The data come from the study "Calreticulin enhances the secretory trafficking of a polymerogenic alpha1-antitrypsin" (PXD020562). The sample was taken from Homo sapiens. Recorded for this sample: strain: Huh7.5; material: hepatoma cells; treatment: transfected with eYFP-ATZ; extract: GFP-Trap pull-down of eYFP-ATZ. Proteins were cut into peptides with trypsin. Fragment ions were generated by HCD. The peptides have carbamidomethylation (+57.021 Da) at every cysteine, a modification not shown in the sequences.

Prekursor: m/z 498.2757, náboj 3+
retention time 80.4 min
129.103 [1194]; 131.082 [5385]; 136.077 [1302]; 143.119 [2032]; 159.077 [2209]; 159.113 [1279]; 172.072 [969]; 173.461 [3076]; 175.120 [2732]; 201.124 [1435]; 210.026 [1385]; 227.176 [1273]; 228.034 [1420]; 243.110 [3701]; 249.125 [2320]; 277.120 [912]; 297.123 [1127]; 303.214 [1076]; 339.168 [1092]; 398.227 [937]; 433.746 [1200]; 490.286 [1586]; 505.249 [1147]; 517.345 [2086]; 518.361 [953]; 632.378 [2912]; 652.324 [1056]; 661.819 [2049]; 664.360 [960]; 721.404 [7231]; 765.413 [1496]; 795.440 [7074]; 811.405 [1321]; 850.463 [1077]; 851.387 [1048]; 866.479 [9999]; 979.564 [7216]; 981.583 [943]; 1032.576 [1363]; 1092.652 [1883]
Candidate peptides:
1. SANGAILAYDITKR: confident, 99%
Molecular formula: C65H109N19O21; Error: +0.5 ppm; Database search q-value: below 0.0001; Organism: Homo sapiens; Measured neutral mass: 1491.805 Da; Order not fixed by the main ion series: S1-A2, N3-A5, I11-T12
Peak identities:
ion	m/z
y_1	175.120
y_2	303.214
y_4	517.345
y_5	632.378
y_6	795.440
y_6(2+)	398.227
y_7	866.479
y_7(2+)	433.746
y_8	979.564
y_8(2+)	490.286
y_9	1092.652
b_2	159.077
a_2	131.082
int(NG)	172.072
int(IL)	227.176
int(ANG)	243.110
Imm-Y	136.077